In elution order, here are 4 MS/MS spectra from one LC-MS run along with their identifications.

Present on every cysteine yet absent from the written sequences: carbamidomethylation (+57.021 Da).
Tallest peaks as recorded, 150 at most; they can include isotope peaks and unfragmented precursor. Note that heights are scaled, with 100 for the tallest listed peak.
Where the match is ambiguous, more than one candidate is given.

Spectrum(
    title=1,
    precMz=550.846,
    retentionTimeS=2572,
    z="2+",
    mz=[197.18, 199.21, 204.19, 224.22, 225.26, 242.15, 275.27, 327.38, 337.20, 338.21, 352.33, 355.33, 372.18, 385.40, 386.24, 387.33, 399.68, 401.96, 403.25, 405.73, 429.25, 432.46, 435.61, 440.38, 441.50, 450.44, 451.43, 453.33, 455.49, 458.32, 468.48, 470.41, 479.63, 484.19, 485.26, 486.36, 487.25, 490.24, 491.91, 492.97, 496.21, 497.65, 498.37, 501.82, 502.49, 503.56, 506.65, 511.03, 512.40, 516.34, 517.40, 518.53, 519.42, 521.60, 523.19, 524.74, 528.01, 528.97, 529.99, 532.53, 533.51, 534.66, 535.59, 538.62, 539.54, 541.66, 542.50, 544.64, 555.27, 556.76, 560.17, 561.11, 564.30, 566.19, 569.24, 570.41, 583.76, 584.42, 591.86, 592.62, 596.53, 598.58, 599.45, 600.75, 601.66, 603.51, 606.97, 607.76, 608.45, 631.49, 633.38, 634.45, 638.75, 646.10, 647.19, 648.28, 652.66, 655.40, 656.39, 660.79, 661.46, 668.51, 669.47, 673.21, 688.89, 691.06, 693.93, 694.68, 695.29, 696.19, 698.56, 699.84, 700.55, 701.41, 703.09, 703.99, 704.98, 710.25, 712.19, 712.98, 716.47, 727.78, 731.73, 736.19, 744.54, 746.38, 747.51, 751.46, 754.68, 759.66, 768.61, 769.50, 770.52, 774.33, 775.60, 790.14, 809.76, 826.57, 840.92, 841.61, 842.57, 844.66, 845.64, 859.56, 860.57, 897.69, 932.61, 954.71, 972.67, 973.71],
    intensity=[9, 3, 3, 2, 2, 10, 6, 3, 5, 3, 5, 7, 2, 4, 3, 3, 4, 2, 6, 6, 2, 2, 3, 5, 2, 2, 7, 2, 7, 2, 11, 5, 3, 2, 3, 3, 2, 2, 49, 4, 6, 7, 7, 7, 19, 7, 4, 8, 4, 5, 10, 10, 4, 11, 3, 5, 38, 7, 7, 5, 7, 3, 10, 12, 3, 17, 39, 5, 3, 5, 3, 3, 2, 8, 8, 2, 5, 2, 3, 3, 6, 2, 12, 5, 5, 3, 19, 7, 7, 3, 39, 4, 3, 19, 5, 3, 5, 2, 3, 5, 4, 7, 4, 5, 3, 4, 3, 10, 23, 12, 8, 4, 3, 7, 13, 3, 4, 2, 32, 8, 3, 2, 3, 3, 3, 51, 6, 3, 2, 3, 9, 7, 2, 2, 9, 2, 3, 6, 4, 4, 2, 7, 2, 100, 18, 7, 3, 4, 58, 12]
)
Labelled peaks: 204.19 is y2, 224.22 is b2-H2O, 225.26 is b2-NH3, 242.15 is b2, 275.27 is y3, 355.33 is b3, 403.25 is y4, 450.44 is b4-H2O, 451.43 is b4-NH3, 468.48 is b4, 502.49 is y5, 503.56 is y5 iso1, 599.45 is b5, 633.38 is y6, 634.45 is y6 iso1, 698.56 is b6, 746.38 is y7, 747.51 is y7 iso1, 826.57 is b7, 859.56 is y8, 860.57 is y8 iso1, 897.69 is b8, 972.67 is y9, 973.71 is y9 iso1
Leading candidate: KILLMVQAGK
Chance of being right: 99%
Alternatives: none
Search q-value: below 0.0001
Measured neutral mass: 1099.677 Da

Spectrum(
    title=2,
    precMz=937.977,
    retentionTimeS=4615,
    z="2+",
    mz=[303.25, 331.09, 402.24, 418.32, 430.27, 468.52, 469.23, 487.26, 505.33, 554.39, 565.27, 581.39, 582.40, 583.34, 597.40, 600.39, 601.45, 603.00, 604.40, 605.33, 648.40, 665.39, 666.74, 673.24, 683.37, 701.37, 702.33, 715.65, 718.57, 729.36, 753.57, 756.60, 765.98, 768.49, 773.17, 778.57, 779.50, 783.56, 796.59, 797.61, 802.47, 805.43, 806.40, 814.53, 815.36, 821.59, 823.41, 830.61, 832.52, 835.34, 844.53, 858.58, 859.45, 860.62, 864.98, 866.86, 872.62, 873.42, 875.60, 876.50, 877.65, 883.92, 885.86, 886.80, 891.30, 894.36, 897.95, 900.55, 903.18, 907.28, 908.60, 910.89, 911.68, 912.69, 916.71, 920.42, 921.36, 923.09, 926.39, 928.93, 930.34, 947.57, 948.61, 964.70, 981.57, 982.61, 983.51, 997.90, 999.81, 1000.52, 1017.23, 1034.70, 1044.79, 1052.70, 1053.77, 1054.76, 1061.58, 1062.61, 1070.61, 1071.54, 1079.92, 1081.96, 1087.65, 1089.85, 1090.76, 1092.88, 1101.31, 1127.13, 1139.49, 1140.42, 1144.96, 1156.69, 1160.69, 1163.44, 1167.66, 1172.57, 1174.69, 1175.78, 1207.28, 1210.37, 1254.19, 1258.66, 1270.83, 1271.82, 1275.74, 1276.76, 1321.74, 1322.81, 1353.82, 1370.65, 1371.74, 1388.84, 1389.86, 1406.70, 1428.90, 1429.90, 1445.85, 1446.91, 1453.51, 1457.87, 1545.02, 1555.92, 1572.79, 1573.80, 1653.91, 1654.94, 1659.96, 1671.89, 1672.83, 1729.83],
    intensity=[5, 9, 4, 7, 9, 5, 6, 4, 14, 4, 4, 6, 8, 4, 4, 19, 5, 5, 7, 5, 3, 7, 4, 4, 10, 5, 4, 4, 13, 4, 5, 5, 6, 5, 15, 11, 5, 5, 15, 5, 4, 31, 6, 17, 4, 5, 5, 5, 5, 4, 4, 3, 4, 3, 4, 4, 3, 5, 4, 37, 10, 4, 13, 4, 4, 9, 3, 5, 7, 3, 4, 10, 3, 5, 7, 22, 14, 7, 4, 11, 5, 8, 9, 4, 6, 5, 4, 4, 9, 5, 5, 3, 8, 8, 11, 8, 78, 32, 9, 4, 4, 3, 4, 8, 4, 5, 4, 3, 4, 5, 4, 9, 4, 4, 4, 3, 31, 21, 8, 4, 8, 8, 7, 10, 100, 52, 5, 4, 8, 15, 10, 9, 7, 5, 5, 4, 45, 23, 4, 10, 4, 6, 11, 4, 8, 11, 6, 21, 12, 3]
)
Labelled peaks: 331.09 is b3, 402.24 is a4, 418.32 is y4, 430.27 is b4, 469.23 is b5-H2O, 487.26 is b5, 505.33 is y5, 582.40 is b6-H2O, 600.39 is b6, 601.45 is b6 iso1, 604.40 is y6, 683.37 is b7-H2O, 718.57 is y7, 773.17 is y16++, 796.59 is b8-H2O, 805.43 is y8, 806.40 is y8 iso1, 814.53 is b8, 815.36 is b8 iso1, 858.58 is y9-H2O, 859.45 is y9-NH3, 876.50 is y9, 877.65 is y9 iso1, 900.55 is a9, 928.93 is parent-H2O++, 947.57 is y10, 981.57 is b10-H2O, 1052.70 is b11-H2O, 1061.58 is y11, 1062.61 is y11 iso1, 1070.61 is b11, 1071.54 is b11 iso1, 1156.69 is y12-H2O, 1174.69 is y12, 1175.78 is y12 iso1, 1258.66 is y13-NH3, 1271.82 is b13, 1275.74 is y13, 1276.76 is y13 iso1, 1353.82 is b14-NH3, 1370.65 is b14, 1388.84 is y14, 1389.86 is y14 iso1, 1445.85 is y15, 1446.91 is y15 iso1, 1457.87 is b15, 1572.79 is b16, 1573.80 is b16 iso1, 1653.91 is b17-H2O, 1654.94 is b17-NH3, 1659.96 is y17, 1671.89 is b17, 1672.83 is b17 iso1
Leading candidate: SQDVGITINAASNVSDVGK
Chance of being right: 99%
Alternatives: none
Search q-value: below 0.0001
Measured neutral mass: 1873.939 Da

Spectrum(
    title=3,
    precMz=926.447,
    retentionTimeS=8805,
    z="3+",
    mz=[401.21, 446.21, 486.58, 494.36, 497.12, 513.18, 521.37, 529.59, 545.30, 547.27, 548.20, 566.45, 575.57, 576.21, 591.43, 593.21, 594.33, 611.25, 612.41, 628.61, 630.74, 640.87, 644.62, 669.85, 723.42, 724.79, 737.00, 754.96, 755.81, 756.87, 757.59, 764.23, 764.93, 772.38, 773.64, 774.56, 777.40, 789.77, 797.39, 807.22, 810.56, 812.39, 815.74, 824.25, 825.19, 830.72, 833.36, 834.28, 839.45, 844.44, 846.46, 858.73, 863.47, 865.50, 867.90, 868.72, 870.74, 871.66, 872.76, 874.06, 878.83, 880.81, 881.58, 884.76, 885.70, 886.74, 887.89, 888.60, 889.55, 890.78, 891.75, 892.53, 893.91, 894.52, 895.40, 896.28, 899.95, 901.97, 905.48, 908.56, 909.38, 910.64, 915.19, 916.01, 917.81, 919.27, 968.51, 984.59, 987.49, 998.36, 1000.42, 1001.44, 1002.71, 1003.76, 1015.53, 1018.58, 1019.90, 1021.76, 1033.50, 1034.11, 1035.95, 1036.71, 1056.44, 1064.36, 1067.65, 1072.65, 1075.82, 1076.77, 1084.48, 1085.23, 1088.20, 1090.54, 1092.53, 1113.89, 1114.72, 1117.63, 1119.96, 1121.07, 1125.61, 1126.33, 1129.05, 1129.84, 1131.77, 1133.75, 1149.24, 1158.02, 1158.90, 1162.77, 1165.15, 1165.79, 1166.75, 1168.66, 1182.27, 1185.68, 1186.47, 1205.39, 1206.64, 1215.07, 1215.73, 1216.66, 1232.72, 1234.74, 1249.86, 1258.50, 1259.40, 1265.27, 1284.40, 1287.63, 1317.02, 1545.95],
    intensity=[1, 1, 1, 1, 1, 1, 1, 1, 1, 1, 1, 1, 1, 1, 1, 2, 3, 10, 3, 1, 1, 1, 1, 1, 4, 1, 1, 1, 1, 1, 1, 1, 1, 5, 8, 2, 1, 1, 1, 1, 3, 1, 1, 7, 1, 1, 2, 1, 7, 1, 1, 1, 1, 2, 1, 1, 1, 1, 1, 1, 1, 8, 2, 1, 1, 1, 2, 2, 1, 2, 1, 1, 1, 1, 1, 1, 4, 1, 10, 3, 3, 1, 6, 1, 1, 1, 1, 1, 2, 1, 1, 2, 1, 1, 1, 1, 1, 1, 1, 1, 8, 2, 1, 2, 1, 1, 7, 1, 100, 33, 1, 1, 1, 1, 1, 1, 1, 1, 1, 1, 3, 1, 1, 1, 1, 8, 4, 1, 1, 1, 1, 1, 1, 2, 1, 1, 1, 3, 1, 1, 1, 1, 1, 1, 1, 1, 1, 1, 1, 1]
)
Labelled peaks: 593.21 is b5-H2O, 594.33 is b5-NH3, 611.25 is b5, 612.41 is b5 iso1, 772.38 is y20+++, 773.64 is y13++, 824.25 is y14++, 880.81 is y15++, 1035.95 is y18++, 1084.48 is y19++, 1158.02 is y20++, 1215.07 is y21++
Leading candidate: DFSNM[+15.9949]PPNVLTPQTFAEDIVNHFK
Chance of being right: 90%
Alternatives: none
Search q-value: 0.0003
Measured neutral mass: 2776.319 Da

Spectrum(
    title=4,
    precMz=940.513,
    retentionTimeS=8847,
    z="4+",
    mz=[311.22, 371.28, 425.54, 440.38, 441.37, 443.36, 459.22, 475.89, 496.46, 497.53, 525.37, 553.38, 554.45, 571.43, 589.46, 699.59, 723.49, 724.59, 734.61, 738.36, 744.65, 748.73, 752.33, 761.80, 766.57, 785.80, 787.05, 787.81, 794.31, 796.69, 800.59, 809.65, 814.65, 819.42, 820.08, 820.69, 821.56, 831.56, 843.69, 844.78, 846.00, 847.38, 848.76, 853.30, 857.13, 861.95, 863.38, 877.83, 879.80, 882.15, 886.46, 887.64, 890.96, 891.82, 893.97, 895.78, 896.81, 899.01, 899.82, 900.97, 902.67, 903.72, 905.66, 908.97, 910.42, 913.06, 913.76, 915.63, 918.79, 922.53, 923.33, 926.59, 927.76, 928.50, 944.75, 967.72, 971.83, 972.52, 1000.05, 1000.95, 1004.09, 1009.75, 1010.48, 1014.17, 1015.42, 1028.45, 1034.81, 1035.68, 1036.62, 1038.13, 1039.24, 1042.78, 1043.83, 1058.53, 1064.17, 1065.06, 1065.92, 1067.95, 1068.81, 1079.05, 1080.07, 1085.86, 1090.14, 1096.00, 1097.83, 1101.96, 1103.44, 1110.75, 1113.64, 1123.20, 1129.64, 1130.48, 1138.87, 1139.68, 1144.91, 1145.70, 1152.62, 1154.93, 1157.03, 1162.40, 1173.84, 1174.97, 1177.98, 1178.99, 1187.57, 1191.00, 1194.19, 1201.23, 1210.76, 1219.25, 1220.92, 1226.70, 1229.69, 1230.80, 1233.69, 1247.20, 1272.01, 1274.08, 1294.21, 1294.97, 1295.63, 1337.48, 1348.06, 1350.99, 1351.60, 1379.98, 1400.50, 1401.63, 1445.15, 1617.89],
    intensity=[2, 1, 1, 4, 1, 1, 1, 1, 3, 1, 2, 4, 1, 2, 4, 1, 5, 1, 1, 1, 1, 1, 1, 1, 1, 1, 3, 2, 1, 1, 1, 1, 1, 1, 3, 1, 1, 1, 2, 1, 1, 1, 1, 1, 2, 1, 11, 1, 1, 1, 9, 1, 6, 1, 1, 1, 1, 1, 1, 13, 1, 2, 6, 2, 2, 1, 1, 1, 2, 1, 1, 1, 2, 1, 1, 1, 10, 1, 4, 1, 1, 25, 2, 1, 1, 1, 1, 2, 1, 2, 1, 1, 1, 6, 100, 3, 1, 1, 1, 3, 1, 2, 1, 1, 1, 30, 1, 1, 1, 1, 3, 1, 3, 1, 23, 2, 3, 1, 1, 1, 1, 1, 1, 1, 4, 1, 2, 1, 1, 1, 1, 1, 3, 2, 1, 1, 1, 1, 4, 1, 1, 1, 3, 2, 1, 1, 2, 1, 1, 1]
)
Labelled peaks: 311.22 is b3-H2O, 496.46 is y4, 553.38 is b5-H2O, 554.45 is b5-H2O iso1, 571.43 is b5, 589.46 is y10++, 787.05 is y14++, 820.08 is y23+++, 843.69 is y15++, 900.97 is y25+++, 1000.05 is y18++, 1129.64 is y21++, 1229.69 is y23++, 1294.21 is y24++
Leading candidate: EAQEIYNIVLEAETSAIQAIKPGIPLKDIDHIAR
Chance of being right: 90%
Alternatives: none
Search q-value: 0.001
Measured neutral mass: 3758.023 Da

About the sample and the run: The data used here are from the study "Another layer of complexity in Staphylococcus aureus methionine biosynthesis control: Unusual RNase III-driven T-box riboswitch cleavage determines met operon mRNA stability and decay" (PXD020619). Sample from Staphylococcus aureus subsp. aureus str. Newman. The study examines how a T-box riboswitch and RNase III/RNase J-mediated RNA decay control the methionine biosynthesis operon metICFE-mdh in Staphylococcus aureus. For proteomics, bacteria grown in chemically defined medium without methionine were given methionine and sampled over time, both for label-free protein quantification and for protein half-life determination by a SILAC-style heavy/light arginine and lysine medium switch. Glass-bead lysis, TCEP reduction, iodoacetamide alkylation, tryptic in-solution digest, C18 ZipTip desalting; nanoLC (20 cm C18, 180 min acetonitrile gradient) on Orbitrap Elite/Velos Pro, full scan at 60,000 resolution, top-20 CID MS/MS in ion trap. Sample conditions: strain: Newman; material: cells; medium: chemically defined medium without methionine; treatment: methionine addition after methionine deprivation; dose: 10 mM methionine; time: 60 min after methionine addition; method: Orbitrap Elite, label-free. Digestion enzyme: trypsin. MS/MS fragmentation: CID. Fragment m/z values are accurate only to about 0.5.